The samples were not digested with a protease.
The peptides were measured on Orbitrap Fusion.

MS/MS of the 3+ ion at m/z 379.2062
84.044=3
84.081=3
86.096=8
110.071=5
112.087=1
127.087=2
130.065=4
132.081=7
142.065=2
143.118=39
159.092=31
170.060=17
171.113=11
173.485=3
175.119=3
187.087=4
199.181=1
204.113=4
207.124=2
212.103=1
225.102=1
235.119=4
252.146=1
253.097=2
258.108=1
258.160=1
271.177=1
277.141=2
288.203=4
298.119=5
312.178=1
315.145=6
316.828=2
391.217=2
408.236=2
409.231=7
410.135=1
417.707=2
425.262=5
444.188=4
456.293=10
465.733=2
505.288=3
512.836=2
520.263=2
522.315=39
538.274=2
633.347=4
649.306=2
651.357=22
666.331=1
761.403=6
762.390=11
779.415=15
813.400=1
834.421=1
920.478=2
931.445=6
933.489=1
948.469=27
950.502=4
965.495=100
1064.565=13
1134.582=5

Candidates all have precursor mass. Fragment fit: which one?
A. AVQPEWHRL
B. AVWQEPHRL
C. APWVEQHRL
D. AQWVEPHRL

Final answer: B, AVWQEPHRL. Matched ions (b and y): 5 for A, 8 for B, 4 for C and 5 for D.

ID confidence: 0.99
Fragment matches:
imm(E-H2O)	84.044
imm(L/I)	86.096
imm(H)	110.071
imm(R-NH3)	112.087
a2	143.118
imm(W)	159.092
b2	171.113
PH-CO internal	207.124
PH internal	235.119
QE internal	258.108
y2-NH3	271.177
y2	288.203
WQ internal	315.145
y3-NH3	408.236
y3	425.262
WQE internal	444.188
y4-NH3	505.288
EPHR internal	520.263
y4	522.315
y5-H2O	633.347
y5	651.357
y6-H2O	761.403
y6-NH3	762.390
y6	779.415
y7-NH3	948.469
y7	965.495
y8	1064.565